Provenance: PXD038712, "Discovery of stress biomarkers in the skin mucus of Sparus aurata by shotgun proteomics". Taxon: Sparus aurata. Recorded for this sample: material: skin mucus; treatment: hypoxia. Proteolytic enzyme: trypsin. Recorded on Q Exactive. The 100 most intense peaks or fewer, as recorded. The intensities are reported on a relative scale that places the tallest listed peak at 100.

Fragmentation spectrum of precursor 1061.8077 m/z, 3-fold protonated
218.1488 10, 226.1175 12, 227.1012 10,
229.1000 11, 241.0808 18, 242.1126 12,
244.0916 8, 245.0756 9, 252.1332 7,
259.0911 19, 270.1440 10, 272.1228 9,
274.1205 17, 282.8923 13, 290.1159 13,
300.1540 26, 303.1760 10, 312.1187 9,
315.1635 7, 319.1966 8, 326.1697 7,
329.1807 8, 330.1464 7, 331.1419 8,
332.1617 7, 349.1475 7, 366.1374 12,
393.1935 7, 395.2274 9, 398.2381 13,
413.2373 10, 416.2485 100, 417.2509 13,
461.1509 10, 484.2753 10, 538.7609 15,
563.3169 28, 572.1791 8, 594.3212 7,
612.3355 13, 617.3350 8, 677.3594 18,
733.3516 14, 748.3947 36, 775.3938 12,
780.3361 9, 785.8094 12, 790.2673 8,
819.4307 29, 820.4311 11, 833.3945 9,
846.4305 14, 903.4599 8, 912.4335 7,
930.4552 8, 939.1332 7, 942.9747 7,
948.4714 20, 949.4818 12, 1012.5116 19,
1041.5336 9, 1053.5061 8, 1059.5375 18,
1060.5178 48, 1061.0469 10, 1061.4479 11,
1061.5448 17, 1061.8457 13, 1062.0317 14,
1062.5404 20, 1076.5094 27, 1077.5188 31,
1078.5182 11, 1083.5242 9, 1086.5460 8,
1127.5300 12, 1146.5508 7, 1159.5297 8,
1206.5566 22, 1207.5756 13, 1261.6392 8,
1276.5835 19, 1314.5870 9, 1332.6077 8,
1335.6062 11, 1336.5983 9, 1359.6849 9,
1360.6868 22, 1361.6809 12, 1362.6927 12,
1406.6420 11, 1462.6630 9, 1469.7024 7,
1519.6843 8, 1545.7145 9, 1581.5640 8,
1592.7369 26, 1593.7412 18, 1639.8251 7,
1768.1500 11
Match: EAVLAQYANVTDDEEEAEEEEAANFPTAK
Match probability: 99%
Modifications: none
Error: -1.2 ppm
Share of listed intensity explained: 47%
Cleavages seen: 20 of 28
Protein match: Coiled-coil domain-containing protein 43 (CCDC43, A0A671XSK3)
Location: 120-148
Species: Sparus aurata
Precursor neutral mass: 3182.401 Da
Residues the ladder does not order: E1-V3, N9-V10, T11-E14, A28-K29
Interpreted peaks: {"416.2485": "y4", "748.3947": "y7", "1077.5188": "y10", "819.4307": "y8", "563.3169": "y5", "300.1540": "b3", "1206.5566": "y11", "948.4714": "y9", "259.0911": "int EE", "1059.5375": "b10", "677.3594": "y6", "241.0808": "int EE-H2O", "846.4305": "b8", "612.3355": "b6", "398.2381": "y4-H2O", "417.2509": "y4 isotope", "949.4818": "y9 isotope", "775.3938": "b7", "1406.6420": "y13", "1078.5182": "y10 isotope", "1335.6062": "y12", "820.4311": "y8 isotope", "218.1488": "y2", "413.2373": "b4", "484.2753": "b5", "461.1509": "int TDDE", "270.1440": "int PTA", "245.0756": "int DE", "1336.5983": "y12 isotope", "1041.5336": "b10-H2O", "395.2274": "b4-H2O", "272.1228": "int EAA", "319.1966": "y3", "930.4552": "y9-H2O", "1519.6843": "b14", "315.1635": "int NVT", "349.1475": "int YAN", "594.3212": "b6-H2O", "252.1332": "int PTA-H2O"}